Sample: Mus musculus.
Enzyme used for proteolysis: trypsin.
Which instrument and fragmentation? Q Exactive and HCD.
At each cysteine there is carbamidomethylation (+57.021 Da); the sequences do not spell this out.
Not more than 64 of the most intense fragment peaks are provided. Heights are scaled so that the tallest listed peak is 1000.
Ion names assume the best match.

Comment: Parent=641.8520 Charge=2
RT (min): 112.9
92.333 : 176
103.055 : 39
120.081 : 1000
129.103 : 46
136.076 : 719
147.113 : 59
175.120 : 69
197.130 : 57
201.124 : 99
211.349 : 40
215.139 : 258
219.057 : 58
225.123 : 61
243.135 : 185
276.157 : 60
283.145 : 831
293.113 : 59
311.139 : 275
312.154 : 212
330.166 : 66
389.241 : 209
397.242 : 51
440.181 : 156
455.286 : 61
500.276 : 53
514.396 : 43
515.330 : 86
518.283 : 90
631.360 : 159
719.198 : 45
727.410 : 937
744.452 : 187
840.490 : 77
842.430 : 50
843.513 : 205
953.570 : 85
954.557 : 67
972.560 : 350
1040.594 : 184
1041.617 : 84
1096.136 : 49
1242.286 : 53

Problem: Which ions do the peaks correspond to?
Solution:
147.113: y1 +K
276.157: y2 +E
389.241: y3 +L
518.283: y4 +E
631.360: y5 +L
744.452: y6 +L
843.513: y7 +V
972.560: y8 +E
311.139: b2 +FY
440.181: b3 +E
129.103: y1-H2O
500.276: y4-H2O
954.557: y8-H2O
283.145: a2
293.113: internal-YE
455.286: internal-EVLL
120.081: imm. F
136.076: imm. Y

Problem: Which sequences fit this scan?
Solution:
1. FYEVLLELEK (confident, 99%)
Probable co-eluting peptide: EISLLPDNLLR, 2+, precursor 641.88. Ions: y1 175.120, b2 243.135, b3 330.166, y4 515.330, y6 727.410, y7 840.490